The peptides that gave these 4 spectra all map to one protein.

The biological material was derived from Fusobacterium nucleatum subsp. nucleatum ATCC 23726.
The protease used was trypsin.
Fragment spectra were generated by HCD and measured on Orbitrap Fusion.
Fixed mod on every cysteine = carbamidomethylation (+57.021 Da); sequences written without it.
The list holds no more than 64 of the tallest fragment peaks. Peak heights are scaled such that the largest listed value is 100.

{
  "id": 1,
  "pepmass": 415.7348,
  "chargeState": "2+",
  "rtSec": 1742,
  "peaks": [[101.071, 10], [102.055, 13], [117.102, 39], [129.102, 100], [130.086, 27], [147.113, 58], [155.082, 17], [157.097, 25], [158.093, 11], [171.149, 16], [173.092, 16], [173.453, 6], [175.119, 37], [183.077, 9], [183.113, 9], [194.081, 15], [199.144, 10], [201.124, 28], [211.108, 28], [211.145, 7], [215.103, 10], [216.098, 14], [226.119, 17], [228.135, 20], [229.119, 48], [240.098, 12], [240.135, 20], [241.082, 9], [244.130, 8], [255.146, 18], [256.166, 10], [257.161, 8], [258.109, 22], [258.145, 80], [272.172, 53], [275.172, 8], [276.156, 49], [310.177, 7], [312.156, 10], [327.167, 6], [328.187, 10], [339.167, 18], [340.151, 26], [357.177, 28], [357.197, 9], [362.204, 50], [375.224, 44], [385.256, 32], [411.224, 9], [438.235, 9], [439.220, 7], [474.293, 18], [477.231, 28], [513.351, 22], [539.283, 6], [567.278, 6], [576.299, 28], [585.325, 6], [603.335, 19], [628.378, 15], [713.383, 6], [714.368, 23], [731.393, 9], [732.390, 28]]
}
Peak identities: y1 at 147.113; y2 at 276.156; y3 at 375.224; y4 at 474.293; y5 at 603.335; y6 at 731.393; b2 at 228.135; b3 at 357.177; y1-H2O at 129.102; y1-NH3 at 130.086; y2-H2O at 258.145; y5-H2O at 585.325; y6-H2O at 713.383; y6-NH3 at 714.368; y6-H2O 2+ at 357.197; b2-NH3 at 211.108; b3-H2O at 339.167; b3-NH3 at 340.151; b4-H2O at 438.235; b4-NH3 at 439.220; internal EVV-H2O at 310.177; internal EVV at 328.187; Q immonium at 101.071; E immonium at 102.055
Best candidate: VQEVVEK [secure]

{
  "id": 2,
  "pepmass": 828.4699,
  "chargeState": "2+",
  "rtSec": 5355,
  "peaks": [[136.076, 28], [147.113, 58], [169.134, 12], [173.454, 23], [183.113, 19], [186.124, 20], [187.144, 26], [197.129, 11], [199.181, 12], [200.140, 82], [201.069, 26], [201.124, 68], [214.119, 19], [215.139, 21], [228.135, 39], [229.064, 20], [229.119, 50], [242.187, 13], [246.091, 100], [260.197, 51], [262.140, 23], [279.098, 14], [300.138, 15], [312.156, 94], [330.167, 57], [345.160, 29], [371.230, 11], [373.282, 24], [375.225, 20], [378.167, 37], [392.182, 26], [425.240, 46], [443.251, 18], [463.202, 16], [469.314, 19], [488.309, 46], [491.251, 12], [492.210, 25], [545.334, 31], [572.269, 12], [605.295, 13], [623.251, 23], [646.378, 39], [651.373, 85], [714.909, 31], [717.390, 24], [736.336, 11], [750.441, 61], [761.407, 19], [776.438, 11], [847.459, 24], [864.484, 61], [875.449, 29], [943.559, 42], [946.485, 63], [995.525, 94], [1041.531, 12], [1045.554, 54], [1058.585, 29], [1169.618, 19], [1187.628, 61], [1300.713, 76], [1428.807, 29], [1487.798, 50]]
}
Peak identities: y1 at 147.113; y2 at 260.197; y6 at 717.390; y8 at 943.559; y9 at 1058.585; y10 at 1187.628; y11 at 1300.713; y12 at 1428.807; y12 2+ at 714.909; b2 at 228.135; b4 at 469.314; y2-H2O at 242.187; y3-H2O at 371.230; y10-H2O at 1169.618; a2 at 200.140
Best candidate: NIKLEDLLGRDEIK [secure]

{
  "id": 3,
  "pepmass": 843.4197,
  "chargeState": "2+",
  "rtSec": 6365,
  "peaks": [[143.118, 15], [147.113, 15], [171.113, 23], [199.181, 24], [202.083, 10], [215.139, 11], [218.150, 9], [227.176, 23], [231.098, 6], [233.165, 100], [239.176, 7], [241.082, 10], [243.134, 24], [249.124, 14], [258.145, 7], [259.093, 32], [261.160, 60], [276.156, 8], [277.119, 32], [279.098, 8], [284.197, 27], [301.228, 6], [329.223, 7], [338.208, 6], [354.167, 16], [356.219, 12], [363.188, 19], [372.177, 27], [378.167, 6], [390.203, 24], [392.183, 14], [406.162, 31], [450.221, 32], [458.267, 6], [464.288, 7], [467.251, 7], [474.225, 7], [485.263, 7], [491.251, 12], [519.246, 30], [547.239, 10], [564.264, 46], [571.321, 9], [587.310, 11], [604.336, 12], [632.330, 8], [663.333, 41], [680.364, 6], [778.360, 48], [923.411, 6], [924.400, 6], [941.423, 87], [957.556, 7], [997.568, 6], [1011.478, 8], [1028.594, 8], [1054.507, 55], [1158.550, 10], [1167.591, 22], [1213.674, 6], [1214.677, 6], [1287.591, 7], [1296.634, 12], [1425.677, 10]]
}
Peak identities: y1 at 147.113; y2 at 276.156; y3 at 363.188; y4 at 450.221; y5 at 564.264; y6 at 663.333; y7 at 778.360; y8 at 941.423; y9 at 1054.507; y10 at 1167.591; y11 at 1296.634; y12 at 1425.677; b2 at 261.160; b3 at 390.203; b4 at 519.246; b5 at 632.330; y2-H2O at 258.145; y5-NH3 at 547.239; y8-H2O at 923.411; y8-NH3 at 924.400; a2 at 233.165; a4 at 491.251; a5 at 604.336; internal LL-CO at 199.181; internal NS at 202.083; internal EL-CO at 215.139; internal LL at 227.176; internal EE-CO at 231.098; internal EE-H2O at 241.082; internal EL at 243.134; internal FE-CO at 249.124; internal EE at 259.093; internal FE at 277.119; internal YD at 279.098; internal ELL-H2O at 338.208; internal EEL-H2O at 354.167; internal ELL at 356.219; internal EEL at 372.177; internal YDV at 378.167; internal LYD at 392.183; internal FEE at 406.162; internal EELL at 485.263
Best candidate: LFEELLYDVNSSEK [secure]

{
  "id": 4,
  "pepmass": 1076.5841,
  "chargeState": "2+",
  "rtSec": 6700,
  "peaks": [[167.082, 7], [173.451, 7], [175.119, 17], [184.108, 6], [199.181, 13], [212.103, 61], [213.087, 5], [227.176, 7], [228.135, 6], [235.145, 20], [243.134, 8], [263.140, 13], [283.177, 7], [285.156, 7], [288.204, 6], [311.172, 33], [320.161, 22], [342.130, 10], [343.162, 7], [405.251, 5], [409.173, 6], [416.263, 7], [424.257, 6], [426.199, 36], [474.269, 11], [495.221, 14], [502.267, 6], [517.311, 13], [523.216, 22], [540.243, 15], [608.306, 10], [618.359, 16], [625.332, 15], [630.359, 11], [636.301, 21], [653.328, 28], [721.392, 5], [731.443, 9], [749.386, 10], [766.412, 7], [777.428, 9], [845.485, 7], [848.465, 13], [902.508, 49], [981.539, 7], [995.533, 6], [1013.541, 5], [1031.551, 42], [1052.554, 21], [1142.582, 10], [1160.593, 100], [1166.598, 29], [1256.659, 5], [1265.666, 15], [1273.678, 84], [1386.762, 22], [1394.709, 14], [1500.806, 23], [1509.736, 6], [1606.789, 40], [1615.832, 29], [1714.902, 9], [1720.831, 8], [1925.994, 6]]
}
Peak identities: y1 at 175.119; y2 at 288.204; y3 at 416.263; y4 at 517.311; y5 at 618.359; y6 at 731.443; y7 at 845.485; y8 at 902.508; y9 at 1031.551; y10 at 1160.593; y11 at 1273.678; y12 at 1386.762; y13 at 1500.806; y14 at 1615.832; y15 at 1714.902; y17 at 1925.994; b2 at 227.176; b7 at 766.412; y9-H2O at 1013.541; y10-H2O at 1142.582; y11-NH3 at 1256.659; b7-NH3 at 749.386; a2 at 199.181; internal PN-CO at 184.108; internal PN at 212.103; internal NL at 228.135; internal IE at 243.134; internal GNL at 285.156; internal PNV at 311.172; internal DNL at 343.162; internal LPNV at 424.257; internal PNVD at 426.199; internal PNVDN at 540.243; internal PNVDNL at 653.328
Best candidate: ILPNVDNLIEEGNLTTQLR [secure]
Probable co-eluting peptide: YVGLNPDEVNGFAFGVGIER [z=2] - b2 at 263.140; b3 at 320.161; y4 at 474.269; y6 at 630.359; y7 at 777.428; y8 at 848.465; y9 at 995.533; y10 at 1052.554; y11 at 1166.598; y12 at 1265.666; y13 at 1394.709; y14 at 1509.736; y15 at 1606.789; y16 at 1720.831

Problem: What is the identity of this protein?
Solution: Polysaccharide biosynthesis protein (cap5D, D5RFH5).

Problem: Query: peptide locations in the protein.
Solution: VQEVVEK (194-200), ILPNVDNLIEEGNLTTQLR (235-253), NIKLEDLLGRDEIK (254-267), LFEELLYDVNSSEK (539-552).

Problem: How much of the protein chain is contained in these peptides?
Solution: Out of 607 residues, 54; that is 9%.